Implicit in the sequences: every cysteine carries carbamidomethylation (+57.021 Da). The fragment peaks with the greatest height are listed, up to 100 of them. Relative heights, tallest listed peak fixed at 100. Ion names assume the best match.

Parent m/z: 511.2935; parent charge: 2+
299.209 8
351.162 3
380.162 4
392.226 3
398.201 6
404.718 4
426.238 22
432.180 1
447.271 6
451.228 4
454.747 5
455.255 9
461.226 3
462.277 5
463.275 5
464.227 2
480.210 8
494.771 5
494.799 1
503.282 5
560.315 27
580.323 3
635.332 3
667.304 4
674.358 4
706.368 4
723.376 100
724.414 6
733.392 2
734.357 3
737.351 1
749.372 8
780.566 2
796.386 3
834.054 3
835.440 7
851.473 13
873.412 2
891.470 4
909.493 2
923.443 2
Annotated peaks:
- 723.376: y6
- 560.315: y5
- 426.238: y7^2+
- 851.473: y7
- 299.209: b3
- 454.747: y8^2+
- 462.277: b4
- 891.470: y8-17
Candidate peptides:
1) IGKYNATVR (prob. 0.98)
Elemental formula: C45H76N14O13
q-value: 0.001
Observed mass: 1020.572 Da

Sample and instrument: organism=Flavobacterium johnsoniae. Recorded for this sample: medium: CYE medium. Proteins were proteolysed with trypsin. Mass spectrometer used: timsTOF Pro.